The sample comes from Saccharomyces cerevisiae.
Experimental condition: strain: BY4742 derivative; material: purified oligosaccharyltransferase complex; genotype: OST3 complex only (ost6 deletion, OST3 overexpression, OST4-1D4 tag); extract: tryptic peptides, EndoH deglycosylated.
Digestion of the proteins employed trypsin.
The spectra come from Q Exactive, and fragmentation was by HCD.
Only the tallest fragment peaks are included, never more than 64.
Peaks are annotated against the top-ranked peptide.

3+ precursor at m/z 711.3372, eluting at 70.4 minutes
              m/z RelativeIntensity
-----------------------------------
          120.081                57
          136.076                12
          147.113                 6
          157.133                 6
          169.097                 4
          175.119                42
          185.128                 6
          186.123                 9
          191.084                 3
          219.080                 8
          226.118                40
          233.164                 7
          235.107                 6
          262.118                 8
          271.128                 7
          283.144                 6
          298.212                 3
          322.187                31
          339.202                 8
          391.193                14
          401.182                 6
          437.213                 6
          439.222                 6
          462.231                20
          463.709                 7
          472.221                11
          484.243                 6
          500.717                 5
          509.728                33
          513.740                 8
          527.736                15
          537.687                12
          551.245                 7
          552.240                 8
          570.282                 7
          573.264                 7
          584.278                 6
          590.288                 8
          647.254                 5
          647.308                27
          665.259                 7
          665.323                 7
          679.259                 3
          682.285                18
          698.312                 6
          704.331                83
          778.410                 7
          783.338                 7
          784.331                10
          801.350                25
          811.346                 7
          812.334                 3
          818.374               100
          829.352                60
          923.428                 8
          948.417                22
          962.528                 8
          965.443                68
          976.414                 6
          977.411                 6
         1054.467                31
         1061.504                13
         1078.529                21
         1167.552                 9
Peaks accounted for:
ion	m/z
y8	818.374
y7	704.331
y9	965.443
b6	829.352
F immonium	120.081
y1	175.119
PQ internal	226.118
b8	1054.467
y6	647.308
y8-NH3	801.350
y9-NH3	948.417
y10	1078.529
y4	462.231
b5	682.285
b8++	527.736
y3	391.193
y10-NH3	1061.504
Y immonium	136.076
b9	1167.552
PQL internal	339.202
FN internal	262.118
b2	219.080
y5	590.288
y5-NH3	573.264
b6-H2O	811.346
b5-NH3	665.259
SYK[+57.0215]D internal	551.245
b7++	463.709
b9++	584.278
y8-NH3++	401.182
a2	191.084
b6-NH3	812.334
Possible peptides:
1. MSYK[+57.0215]DFPQLFNGGQATDR 0.55
2. MSYKD[+57.0215]FPQLFNGGQATDR 0.15
Neutral mass: 2130.990 Da